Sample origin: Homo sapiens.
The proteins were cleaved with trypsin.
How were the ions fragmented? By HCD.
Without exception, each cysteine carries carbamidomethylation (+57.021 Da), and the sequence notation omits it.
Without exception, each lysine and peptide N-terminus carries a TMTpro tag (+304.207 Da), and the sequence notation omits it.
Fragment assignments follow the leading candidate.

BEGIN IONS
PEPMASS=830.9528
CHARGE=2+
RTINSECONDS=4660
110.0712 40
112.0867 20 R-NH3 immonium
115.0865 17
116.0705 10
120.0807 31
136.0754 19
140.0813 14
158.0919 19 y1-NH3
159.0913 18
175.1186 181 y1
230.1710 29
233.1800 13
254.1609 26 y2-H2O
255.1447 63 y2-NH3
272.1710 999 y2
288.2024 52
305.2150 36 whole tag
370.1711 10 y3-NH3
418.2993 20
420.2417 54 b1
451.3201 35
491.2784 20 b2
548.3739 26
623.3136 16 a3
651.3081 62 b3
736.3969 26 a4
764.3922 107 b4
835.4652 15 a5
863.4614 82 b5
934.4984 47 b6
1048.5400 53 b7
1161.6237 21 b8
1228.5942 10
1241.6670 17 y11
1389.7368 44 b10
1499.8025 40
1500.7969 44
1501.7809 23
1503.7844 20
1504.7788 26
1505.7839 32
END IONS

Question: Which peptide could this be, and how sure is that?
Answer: {"DACLVANILDPR": "99%"}

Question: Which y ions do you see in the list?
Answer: y1, y2 and y11.

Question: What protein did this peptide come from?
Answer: Vacuolar protein sorting-associated protein 53 homolog (VPS53, Q5VIR6), residues 240 to 251.